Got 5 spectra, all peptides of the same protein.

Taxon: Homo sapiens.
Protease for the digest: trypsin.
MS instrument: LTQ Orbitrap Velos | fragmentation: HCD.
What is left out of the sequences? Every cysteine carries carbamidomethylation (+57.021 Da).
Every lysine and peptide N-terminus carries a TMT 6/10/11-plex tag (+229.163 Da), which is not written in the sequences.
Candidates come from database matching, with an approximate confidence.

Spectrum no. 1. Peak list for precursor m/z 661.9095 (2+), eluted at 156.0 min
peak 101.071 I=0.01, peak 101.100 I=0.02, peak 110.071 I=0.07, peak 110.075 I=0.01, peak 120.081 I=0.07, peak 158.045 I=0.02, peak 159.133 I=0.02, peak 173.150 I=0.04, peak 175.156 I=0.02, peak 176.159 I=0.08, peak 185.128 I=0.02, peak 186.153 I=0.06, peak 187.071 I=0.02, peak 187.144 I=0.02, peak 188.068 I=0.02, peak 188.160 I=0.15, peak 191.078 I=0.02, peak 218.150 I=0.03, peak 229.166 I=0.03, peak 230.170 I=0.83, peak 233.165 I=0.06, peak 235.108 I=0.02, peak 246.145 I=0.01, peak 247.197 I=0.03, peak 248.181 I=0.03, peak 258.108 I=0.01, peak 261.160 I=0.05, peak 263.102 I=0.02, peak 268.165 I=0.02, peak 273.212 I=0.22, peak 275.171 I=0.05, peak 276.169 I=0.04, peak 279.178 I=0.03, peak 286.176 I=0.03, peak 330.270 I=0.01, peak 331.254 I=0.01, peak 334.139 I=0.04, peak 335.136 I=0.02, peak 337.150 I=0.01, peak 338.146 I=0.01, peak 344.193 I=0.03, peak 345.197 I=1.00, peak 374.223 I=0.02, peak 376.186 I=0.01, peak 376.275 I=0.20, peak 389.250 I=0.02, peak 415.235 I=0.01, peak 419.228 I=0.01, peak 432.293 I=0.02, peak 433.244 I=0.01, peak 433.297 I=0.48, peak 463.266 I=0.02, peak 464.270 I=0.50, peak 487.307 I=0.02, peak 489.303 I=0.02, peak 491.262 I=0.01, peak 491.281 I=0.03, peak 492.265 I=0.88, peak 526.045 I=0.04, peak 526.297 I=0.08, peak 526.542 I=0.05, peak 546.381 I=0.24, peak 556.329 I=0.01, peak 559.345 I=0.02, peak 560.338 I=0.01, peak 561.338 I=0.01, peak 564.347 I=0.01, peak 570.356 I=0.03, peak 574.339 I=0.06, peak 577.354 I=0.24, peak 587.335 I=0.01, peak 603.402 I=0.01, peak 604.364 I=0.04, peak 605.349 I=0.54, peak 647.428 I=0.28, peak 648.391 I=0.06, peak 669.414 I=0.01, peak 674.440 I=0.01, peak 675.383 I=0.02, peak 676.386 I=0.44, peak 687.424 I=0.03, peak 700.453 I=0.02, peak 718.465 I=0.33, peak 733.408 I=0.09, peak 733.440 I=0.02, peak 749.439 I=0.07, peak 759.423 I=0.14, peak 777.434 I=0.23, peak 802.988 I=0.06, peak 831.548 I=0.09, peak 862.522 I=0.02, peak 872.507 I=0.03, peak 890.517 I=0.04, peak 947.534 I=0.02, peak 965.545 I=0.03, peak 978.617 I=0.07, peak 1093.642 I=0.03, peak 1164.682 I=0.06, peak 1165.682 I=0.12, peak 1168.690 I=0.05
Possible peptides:
* DFIATLGK (confidence 99%)
Peak assignments: 120.081 (F immonium) | 185.128 (internal IA) | 230.170 (cleaved tag) | 233.165 (internal FI-CO) | 261.160 (internal FI) | 268.165 (internal IAT-H2O) | 286.176 (internal IAT) | 345.197 (b1) | 376.275 (y1) | 433.244 (internal FIAT) | 433.297 (y2) | 464.270 (a2) | 492.265 (b2) | 546.381 (y3) | 577.354 (a3) | 587.335 (b3-H2O) | 605.349 (b3) | 647.428 (y4) | 648.391 (a4) | 676.386 (b4) | 700.453 (y5-H2O) | 718.465 (y5) | 749.439 (a5) | 759.423 (b5-H2O) | 777.434 (b5) | 831.548 (y6) | 862.522 (a6) | 872.507 (b6-H2O) | 890.517 (b6) | 947.534 (b7) | 978.617 (y7)

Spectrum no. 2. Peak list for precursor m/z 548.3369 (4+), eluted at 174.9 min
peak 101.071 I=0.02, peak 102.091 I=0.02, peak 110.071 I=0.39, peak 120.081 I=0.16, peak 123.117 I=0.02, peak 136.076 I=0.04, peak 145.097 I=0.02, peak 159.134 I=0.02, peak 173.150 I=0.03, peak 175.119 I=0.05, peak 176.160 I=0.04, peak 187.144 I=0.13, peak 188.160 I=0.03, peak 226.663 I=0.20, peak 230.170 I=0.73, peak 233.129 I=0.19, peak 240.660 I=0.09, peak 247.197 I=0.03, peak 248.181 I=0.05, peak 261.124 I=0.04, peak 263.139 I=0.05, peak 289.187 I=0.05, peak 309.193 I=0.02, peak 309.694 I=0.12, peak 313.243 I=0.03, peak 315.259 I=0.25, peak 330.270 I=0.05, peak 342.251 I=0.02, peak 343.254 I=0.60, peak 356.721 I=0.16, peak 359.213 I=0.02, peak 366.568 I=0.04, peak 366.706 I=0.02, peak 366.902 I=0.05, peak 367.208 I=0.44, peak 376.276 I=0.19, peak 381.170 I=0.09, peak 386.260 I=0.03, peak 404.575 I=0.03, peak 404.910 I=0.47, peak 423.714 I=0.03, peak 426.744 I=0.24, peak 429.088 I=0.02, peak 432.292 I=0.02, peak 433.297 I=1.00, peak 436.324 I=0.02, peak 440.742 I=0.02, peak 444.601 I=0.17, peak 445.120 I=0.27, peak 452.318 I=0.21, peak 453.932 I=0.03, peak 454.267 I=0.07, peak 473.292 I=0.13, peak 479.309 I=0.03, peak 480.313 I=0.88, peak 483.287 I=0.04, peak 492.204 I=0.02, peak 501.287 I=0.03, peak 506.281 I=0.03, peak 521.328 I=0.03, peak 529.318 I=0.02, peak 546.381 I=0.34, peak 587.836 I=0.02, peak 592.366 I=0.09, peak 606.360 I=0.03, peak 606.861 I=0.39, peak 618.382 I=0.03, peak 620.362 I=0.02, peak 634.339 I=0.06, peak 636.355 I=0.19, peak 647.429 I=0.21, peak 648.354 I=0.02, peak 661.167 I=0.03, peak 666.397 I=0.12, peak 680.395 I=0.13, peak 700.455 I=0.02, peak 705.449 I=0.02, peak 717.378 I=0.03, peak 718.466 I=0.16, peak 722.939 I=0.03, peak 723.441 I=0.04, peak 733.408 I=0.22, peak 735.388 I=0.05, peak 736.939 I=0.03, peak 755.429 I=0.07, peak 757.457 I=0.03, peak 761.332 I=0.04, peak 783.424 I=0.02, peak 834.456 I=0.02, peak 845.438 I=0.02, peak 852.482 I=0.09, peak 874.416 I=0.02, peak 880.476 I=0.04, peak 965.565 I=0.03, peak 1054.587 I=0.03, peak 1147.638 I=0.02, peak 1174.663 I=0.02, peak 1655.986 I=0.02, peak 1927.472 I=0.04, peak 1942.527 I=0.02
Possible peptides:
* LHPYKDFIATLGK (confidence 99%)
Peak assignments: 110.071 (H immonium) | 120.081 (F immonium) | 136.076 (Y immonium) | 230.170 (cleaved tag) | 233.129 (internal PY-CO) | 240.660 (b2²⁺) | 261.124 (internal PY) | 289.187 (b3²⁺) | 315.259 (a1) | 343.254 (b1) | 366.568 (b5³⁺) | 366.902 (b5³⁺+i) | 376.276 (y1) | 404.910 (b6³⁺) | 433.297 (y2) | 452.318 (a2) | 453.932 (b7³⁺) | 473.292 (internal KD) | 480.313 (b2) | 521.328 (internal YK) | 546.381 (y3) | 606.861 (b6²⁺) | 618.382 (internal PYK) | 620.362 (internal KDF) | 636.355 (internal YKD) | 647.429 (y4) | 680.395 (b7²⁺) | 700.455 (y5-H2O) | 718.466 (y5) | 733.408 (internal PYKD) | 736.939 (b8²⁺) | 783.424 (internal YKDF) | 880.476 (internal PYKDF)

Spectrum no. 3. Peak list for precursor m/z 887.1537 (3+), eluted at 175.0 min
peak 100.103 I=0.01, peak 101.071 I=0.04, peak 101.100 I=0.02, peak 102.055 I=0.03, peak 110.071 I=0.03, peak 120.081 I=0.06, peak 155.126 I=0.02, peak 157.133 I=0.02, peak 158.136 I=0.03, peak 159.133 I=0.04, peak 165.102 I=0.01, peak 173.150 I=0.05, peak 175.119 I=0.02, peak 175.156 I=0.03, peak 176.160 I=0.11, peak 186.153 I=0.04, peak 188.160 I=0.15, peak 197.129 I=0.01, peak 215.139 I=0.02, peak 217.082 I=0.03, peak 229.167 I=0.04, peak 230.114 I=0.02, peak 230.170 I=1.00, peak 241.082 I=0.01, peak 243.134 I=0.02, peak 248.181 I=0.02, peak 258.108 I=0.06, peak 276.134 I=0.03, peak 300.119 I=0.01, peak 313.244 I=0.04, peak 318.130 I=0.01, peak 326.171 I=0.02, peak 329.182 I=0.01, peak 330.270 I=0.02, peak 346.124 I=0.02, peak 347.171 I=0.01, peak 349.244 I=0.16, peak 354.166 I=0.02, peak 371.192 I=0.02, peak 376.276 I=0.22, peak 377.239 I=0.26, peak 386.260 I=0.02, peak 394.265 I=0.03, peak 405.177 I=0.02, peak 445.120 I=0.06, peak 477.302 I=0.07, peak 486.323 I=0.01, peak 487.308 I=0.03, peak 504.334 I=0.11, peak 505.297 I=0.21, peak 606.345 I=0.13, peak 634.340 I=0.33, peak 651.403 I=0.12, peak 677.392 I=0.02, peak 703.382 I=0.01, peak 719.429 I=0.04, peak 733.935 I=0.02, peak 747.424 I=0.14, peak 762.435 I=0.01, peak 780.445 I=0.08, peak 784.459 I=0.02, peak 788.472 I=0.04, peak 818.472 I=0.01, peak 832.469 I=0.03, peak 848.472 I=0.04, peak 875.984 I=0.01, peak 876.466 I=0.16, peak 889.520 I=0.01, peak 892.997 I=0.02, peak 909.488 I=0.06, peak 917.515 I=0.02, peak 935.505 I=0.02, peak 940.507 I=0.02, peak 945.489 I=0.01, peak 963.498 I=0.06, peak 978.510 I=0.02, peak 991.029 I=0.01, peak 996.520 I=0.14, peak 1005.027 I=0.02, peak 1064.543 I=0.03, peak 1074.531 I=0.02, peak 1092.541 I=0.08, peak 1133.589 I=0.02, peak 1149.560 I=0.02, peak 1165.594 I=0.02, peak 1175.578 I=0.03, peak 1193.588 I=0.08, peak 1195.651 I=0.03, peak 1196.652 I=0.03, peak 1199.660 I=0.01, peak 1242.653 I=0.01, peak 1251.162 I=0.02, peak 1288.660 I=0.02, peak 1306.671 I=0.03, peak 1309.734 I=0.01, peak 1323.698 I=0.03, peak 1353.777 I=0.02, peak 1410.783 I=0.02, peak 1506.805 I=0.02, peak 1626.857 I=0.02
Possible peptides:
* FQELESETLKSEEFQK (confidence 99%)
Peak assignments: 101.071 (Q immonium) | 102.055 (E immonium) | 120.081 (F immonium) | 197.129 (internal TL-H2O) | 215.139 (internal TL) | 217.082 (internal ES) | 230.114 (internal QE-CO) | 230.170 (cleaved tag) | 243.134 (internal EL) | 258.108 (internal QE) | 276.134 (internal FQ) | 300.119 (internal SET-H2O) | 318.130 (internal SET) | 346.124 (internal ESE) | 349.244 (a1) | 371.192 (internal QEL) | 376.276 (y1) | 377.239 (b1) | 405.177 (internal EFQ) | 477.302 (a2) | 486.323 (y2-H2O) | 487.308 (y2-NH3) | 504.334 (y2) | 505.297 (b2) | 606.345 (a3) | 634.340 (b3) | 651.403 (y3) | 677.392 (y7²⁺) | 703.382 (internal KSEE) | 719.429 (a4) | 733.935 (y8²⁺) | 747.424 (b4) | 762.435 (y4-H2O) | 780.445 (y4) | 784.459 (y9²⁺) | 832.469 (b10²⁺) | 848.472 (a5) | 875.984 (b11²⁺) | 876.466 (b5) | 909.488 (y5) | 935.505 (a6) | 940.507 (b12²⁺) | 945.489 (b6-H2O) | 963.498 (b6) | 978.510 (y6-H2O) | 996.520 (y6) | 1005.027 (b13²⁺) | 1064.543 (a7) | 1074.531 (b7-H2O) | 1092.541 (b7) | 1133.589 (b15-H2O²⁺) | 1165.594 (a8) | 1175.578 (b8-H2O) | 1193.588 (b8) | 1288.660 (b9-H2O) | 1306.671 (b9) | 1353.777 (y7)

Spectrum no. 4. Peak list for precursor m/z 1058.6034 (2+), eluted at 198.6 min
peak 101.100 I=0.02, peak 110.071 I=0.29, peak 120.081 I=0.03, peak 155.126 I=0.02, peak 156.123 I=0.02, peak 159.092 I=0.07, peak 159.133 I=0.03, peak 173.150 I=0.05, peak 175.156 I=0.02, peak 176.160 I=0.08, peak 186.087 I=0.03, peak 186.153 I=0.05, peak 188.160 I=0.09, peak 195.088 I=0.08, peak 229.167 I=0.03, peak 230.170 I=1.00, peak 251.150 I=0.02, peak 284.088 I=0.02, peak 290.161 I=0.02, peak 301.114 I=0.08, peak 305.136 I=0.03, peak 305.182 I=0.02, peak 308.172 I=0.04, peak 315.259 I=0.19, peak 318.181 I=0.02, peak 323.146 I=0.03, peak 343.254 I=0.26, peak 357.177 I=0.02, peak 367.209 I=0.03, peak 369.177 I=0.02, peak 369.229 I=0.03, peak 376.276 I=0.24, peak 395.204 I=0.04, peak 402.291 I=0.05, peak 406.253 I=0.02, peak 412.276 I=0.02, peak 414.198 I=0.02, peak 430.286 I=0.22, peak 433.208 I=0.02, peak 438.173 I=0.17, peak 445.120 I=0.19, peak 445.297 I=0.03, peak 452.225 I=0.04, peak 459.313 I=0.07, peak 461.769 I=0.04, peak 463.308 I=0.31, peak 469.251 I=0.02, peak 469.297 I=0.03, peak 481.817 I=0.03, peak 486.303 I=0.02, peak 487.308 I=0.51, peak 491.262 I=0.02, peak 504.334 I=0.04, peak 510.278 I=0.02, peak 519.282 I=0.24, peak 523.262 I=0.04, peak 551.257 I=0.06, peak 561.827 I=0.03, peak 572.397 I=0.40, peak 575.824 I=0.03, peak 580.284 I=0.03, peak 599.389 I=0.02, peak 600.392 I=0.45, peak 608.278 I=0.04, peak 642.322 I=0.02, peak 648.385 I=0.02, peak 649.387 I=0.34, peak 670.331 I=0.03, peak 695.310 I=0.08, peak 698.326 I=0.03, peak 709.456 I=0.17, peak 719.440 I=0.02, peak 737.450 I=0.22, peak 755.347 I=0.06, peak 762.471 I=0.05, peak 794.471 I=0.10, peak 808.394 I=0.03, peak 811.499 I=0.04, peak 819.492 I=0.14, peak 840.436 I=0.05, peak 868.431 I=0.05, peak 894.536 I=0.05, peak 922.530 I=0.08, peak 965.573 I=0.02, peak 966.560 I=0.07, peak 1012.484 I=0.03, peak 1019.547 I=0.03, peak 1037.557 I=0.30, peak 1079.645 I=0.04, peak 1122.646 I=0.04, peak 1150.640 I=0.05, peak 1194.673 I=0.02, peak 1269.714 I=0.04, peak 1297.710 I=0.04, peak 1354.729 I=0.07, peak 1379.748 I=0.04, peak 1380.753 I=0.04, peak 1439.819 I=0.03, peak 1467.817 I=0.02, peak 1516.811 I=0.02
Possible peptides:
* LSGLHGQDLFGIWSK (confidence 99%)
Peak assignments: 110.071 (H immonium) | 120.081 (F immonium) | 159.092 (W immonium) | 186.087 (internal GQ) | 195.088 (internal HG) | 230.170 (cleaved tag) | 251.150 (internal LH) | 301.114 (internal GQD) | 308.172 (internal GLH) | 315.259 (a1) | 318.181 (internal LFG) | 323.146 (internal HGQ) | 343.254 (b1) | 357.177 (internal QDL) | 376.276 (y1) | 395.204 (internal SGLH) | 402.291 (a2) | 412.276 (b2-H2O) | 414.198 (internal GQDL) | 430.286 (b2) | 433.208 (internal DLFG) | 438.173 (internal HGQD) | 445.297 (y2-H2O) | 459.313 (a3) | 461.769 (b7²⁺) | 463.308 (y2) | 469.297 (b3-H2O) | 487.308 (b3) | 510.278 (b8-H2O²⁺) | 519.282 (b8²⁺) | 572.397 (a4) | 575.824 (b9²⁺) | 600.392 (b4) | 649.387 (y3) | 709.456 (a5) | 719.440 (b5-H2O) | 737.450 (b5) | 762.471 (y4) | 794.471 (b6) | 819.492 (y5) | 894.536 (a7) | 922.530 (b7) | 966.560 (y6) | 1019.547 (b8-H2O) | 1037.557 (b8) | 1079.645 (y7) | 1122.646 (a9) | 1150.640 (b9) | 1194.673 (y8) | 1269.714 (a10) | 1297.710 (b10) | 1354.729 (b11) | 1379.748 (y10) | 1380.753 (y10+i) | 1439.819 (a12) | 1467.817 (b12) | 1516.811 (y11)

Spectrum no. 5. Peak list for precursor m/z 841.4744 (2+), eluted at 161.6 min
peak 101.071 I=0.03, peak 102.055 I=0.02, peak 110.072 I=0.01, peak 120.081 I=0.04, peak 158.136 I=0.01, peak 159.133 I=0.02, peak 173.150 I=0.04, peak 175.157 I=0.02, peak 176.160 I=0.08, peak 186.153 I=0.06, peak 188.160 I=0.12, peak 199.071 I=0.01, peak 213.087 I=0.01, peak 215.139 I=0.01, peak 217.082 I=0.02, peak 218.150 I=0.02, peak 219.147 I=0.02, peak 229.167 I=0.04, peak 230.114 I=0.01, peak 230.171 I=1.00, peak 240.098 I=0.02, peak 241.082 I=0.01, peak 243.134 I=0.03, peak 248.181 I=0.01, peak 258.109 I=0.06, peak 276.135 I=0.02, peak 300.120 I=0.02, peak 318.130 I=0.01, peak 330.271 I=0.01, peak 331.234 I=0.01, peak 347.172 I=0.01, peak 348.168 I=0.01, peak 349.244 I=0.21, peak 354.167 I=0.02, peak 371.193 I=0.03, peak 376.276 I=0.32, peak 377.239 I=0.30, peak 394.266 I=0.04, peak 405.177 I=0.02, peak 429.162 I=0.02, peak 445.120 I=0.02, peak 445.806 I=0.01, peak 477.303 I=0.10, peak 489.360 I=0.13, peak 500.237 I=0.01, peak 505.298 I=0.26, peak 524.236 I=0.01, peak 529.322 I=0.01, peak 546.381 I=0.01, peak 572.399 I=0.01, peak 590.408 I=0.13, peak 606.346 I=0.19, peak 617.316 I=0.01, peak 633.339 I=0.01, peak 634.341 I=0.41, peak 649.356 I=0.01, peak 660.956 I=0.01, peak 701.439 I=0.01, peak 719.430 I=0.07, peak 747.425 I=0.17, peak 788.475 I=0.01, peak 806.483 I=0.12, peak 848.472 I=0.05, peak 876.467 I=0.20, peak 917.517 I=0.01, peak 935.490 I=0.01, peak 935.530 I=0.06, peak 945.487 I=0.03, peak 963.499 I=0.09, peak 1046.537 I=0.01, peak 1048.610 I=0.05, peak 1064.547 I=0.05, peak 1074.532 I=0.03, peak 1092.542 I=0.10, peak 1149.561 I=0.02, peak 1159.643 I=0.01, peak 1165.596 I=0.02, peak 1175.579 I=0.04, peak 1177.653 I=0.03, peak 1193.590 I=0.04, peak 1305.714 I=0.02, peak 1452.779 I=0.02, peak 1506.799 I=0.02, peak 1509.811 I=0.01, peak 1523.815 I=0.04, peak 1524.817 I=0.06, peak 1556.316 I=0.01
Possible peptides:
* FQELESETLK (confidence 99%)
Peak assignments: 101.071 (Q immonium) | 102.055 (E immonium) | 120.081 (F immonium) | 199.071 (internal ES-H2O) | 215.139 (internal TL) | 217.082 (internal ES) | 230.114 (internal QE-CO) | 230.171 (cleaved tag) | 240.098 (internal QE-H2O) | 243.134 (internal EL) | 258.109 (internal QE) | 300.120 (internal SET-H2O) | 318.130 (internal SET) | 349.244 (a1) | 371.193 (internal QEL) | 376.276 (y1) | 377.239 (b1) | 477.303 (a2) | 489.360 (y2) | 500.237 (internal QELE) | 505.298 (b2) | 572.399 (y3-H2O) | 590.408 (y3) | 606.346 (a3) | 617.316 (b3-NH3) | 634.341 (b3) | 701.439 (y4-H2O) | 719.430 (a4) | 747.425 (b4) | 788.475 (y5-H2O) | 806.483 (y5) | 848.472 (a5) | 876.467 (b5) | 917.517 (y6-H2O) | 935.530 (y6) | 945.487 (b6-H2O) | 963.499 (b6) | 1048.610 (y7) | 1064.547 (a7) | 1074.532 (b7-H2O) | 1092.542 (b7) | 1159.643 (y8-H2O) | 1165.596 (a8) | 1175.579 (b8-H2O) | 1177.653 (y8) | 1193.590 (b8) | 1305.714 (y9)

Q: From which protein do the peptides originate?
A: Prostatic acid phosphatase (ACP3, P15309).

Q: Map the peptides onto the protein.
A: FQELESETLK (164-173), FQELESETLKSEEFQK (164-179), LHPYKDFIATLGK (181-193), DFIATLGK (186-193), LSGLHGQDLFGIWSK (194-208).

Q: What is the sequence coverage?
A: Sequence coverage: 44/386 residues, 11%.